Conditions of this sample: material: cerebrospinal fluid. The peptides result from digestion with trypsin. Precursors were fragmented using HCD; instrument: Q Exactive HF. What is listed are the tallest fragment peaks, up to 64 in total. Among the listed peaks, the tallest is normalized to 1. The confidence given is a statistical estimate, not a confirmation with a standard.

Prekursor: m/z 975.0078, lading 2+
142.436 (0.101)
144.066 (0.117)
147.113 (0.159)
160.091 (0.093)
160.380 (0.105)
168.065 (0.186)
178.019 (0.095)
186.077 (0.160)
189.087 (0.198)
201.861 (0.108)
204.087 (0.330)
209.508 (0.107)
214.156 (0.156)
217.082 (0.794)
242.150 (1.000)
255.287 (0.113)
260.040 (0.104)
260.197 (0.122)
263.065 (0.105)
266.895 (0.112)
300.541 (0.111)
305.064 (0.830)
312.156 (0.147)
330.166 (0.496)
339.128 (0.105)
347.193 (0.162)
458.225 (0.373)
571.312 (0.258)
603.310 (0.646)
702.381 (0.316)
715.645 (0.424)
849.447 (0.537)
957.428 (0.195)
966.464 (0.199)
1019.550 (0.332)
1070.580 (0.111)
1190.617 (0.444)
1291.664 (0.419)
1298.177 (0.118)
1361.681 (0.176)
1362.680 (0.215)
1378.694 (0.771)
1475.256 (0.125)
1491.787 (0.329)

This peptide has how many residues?
The peptide has 18 residues.

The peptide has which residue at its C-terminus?
K, that is, lysine.

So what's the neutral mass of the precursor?
The expression (m/z − 1.00728) × 2 evaluates to 1948.001 Da.

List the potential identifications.
- SELQLSTGNGLFVNNDLK [secure]

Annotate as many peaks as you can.
y1 = 147.113, y2 = 260.197, y5 = 603.310, y6 = 702.381, y7 = 849.447, y9 = 1019.550, y11 = 1190.617, y12 = 1291.664, y13 = 1378.694, y14 = 1491.787, b2 = 217.082, b3 = 330.166, b4 = 458.225, b5 = 571.312, y13-NH3 = 1361.681, b3-H2O = 312.156, a2 = 189.087, int. LQ-CO = 214.156, int. LQ = 242.150, y13-NH3 M+1 = 1362.680

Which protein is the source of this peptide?
Alpha-1-antitrypsin 1-1 (Serpina1a, P07758), residues 126 to 143 (other genes whose proteins hold it: 4).

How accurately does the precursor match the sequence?
Since the calculated m/z is 975.0024, the error works out to +5.6 ppm.